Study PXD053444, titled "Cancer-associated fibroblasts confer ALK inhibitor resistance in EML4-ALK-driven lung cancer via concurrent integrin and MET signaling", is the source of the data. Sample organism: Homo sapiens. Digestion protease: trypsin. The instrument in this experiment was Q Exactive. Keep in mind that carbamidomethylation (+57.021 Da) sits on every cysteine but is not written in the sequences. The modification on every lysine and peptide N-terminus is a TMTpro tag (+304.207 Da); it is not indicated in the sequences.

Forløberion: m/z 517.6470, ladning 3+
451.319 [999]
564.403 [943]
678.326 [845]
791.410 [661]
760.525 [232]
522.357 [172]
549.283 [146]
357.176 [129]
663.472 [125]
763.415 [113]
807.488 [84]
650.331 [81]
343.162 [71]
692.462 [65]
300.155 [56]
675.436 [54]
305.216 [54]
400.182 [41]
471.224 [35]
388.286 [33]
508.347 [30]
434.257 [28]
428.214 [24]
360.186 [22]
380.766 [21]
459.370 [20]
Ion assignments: 451.319 (y1 +K) | 564.403 (y2 +L) | 663.472 (y3 +V) | 760.525 (y4 +P) | 380.766 (y4²⁺) | 434.257 (b1 +E) | 549.283 (b2 +D) | 678.326 (b3 +E) | 791.410 (b4 +I) | 650.331 (a3) | 763.415 (a4) | 305.216 (tag ion)
Possible peptides:
1. EDEIPVLK [99%]
PTMs: only the fixed ones; Molecular formula: C58[13C]14H121N11[15N]4O21; Theoretical neutral mass: 1549.9213 Da; Precursor mass error: -1.3 ppm; Intensity explained: 84%; Protein: Eukaryotic translation initiation factor 5B (EIF5B, O60841); Protein positions: 953-960; Order not fixed by the main ion series: none